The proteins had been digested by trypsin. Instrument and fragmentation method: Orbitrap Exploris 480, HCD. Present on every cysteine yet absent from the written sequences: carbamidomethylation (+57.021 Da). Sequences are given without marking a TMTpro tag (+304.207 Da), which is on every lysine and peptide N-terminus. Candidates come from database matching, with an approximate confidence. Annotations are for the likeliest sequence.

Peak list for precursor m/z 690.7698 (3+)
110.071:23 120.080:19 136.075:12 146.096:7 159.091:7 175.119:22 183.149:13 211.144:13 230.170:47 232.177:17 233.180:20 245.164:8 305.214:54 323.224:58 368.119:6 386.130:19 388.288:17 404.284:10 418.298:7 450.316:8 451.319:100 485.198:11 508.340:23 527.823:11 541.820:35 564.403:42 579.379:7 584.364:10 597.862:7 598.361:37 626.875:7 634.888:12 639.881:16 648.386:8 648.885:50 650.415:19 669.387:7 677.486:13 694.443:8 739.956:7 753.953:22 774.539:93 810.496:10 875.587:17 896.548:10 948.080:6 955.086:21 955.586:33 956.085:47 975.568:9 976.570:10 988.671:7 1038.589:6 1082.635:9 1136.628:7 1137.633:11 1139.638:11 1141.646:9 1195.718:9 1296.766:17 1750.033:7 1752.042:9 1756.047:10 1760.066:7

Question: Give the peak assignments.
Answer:
y1: 451.319
y2: 564.403
y3: 677.486
y4: 774.539
y5: 875.587
y6: 988.671
b4: 1082.635
b4^2: 541.820
b5: 1195.718
b5^2: 598.361
b6: 1296.766
b6^2: 648.885
b8^2: 753.953
b9^2: 810.496
b6-18^2: 639.881
cleaved tag: 305.214

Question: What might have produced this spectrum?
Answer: SKEQ(+0.98)LTPLIK
P(correct): 95%